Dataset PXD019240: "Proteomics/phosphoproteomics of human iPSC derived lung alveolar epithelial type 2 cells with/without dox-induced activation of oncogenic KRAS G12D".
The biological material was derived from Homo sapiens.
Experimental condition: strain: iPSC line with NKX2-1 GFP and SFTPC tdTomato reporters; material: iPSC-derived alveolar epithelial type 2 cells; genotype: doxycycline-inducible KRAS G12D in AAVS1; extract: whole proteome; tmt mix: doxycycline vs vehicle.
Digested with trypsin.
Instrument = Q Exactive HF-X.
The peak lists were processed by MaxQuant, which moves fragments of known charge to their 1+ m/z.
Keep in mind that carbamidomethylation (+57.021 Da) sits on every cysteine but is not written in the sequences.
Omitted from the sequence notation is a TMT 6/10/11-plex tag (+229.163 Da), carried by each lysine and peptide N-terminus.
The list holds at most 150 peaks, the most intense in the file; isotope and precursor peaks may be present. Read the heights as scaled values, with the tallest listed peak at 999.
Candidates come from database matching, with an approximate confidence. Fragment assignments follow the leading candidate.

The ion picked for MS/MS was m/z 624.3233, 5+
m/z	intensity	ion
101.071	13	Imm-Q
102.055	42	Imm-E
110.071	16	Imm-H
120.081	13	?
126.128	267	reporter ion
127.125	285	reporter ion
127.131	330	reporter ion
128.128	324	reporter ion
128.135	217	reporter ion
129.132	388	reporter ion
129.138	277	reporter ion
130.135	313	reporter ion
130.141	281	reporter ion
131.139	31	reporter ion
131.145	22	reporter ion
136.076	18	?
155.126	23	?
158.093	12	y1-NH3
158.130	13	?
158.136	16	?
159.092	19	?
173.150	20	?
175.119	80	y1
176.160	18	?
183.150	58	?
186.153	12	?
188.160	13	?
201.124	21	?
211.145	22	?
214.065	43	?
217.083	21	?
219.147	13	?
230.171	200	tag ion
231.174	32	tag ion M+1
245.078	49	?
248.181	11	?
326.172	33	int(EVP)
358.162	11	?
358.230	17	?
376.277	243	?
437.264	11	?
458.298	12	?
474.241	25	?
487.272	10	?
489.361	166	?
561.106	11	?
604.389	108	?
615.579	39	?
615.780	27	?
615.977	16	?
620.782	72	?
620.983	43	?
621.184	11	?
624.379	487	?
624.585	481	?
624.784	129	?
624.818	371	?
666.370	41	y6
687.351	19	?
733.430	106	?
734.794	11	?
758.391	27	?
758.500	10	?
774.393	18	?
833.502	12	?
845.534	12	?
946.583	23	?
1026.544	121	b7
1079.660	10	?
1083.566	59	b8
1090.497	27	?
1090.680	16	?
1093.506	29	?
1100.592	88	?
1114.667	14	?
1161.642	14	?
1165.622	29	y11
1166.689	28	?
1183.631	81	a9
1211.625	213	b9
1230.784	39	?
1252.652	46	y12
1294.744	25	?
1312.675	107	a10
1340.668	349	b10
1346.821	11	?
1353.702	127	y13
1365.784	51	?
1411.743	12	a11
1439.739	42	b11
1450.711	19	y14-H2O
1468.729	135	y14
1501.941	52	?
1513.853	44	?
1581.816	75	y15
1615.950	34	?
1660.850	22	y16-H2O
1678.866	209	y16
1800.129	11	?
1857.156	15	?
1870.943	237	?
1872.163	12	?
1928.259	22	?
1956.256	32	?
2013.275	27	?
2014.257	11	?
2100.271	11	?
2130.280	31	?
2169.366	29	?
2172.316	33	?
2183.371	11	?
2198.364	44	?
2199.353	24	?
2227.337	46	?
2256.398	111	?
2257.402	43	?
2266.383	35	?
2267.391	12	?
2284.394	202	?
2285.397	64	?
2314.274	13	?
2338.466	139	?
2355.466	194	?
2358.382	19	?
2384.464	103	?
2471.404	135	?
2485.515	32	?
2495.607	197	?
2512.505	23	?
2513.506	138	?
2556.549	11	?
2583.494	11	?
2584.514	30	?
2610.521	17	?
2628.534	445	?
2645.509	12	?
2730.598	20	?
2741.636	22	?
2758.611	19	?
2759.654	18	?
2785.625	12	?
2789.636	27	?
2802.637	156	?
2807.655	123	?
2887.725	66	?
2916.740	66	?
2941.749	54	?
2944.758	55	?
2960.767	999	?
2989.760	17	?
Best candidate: DRPLEADGQEVPLDTSGSQARPHLSGR
How sure: 90%
Competing matches: nothing close
Mods: only the fixed ones | Precursor mass error: -0.0 ppm | Explained intensity: 39% | Backbone bonds with an ion: 12 of 26 | Protein's organism: Homo sapiens | Order not fixed by the main ion series: D1-D7, G17-R21, P22-G26